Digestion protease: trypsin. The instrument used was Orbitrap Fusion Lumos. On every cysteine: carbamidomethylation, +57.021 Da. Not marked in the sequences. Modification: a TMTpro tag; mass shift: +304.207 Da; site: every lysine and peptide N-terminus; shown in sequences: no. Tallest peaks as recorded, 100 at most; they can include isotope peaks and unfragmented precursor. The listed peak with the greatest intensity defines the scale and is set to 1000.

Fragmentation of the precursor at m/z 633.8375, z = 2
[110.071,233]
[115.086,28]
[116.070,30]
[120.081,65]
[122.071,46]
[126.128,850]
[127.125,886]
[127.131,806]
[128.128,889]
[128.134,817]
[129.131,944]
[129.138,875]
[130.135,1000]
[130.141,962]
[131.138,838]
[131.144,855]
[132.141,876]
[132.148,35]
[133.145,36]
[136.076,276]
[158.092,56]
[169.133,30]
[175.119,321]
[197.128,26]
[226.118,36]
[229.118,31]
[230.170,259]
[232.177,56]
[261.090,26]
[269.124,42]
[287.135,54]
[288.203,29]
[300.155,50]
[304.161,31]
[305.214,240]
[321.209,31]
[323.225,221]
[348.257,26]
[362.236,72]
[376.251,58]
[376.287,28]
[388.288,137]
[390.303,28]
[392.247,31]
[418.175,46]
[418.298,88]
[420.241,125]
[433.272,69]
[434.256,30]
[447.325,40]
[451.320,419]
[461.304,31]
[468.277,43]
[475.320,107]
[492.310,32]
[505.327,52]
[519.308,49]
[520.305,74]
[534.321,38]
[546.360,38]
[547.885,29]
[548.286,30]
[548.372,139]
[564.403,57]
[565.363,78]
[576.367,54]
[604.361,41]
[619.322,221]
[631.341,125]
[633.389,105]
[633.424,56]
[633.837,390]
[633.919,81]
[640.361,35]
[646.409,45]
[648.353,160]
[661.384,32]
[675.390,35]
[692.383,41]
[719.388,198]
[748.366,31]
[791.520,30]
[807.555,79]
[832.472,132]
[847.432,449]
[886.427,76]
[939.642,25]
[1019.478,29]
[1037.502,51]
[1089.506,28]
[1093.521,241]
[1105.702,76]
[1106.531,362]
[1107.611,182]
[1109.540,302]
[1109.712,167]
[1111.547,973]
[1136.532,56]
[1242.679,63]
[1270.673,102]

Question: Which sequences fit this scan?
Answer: DVEALMER 0.99

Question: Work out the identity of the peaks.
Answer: reporter ion = 126.13, reporter ion = 127.13, reporter ion = 127.13, reporter ion = 128.13, reporter ion = 128.13, reporter ion = 129.13, reporter ion = 129.14, reporter ion = 130.14, reporter ion = 130.14, reporter ion = 131.14, reporter ion = 131.14, reporter ion = 132.14, reporter ion = 132.15, reporter ion = 133.15, y1-NH3 = 158.09, y1 = 175.12, y2-NH3 = 287.14, internal VEA = 300.16, y2 = 304.16, cleaved tag = 305.21, a1 = 392.25, y3-NH3 = 418.18, b1 = 420.24, b2 = 519.31, y4 = 548.29, y5 = 619.32, precursor(2+) = 633.84, b3 = 648.35, b4 = 719.39, y6 = 748.37, b5 = 832.47, y7 = 847.43

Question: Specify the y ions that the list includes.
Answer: y1, y2, y4, y5, y6 and y7.

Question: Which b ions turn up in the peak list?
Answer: b1, b2, b3, b4 and b5.

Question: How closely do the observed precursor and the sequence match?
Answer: m/z calculated: 633.8378. Resulting error: -0.5 ppm.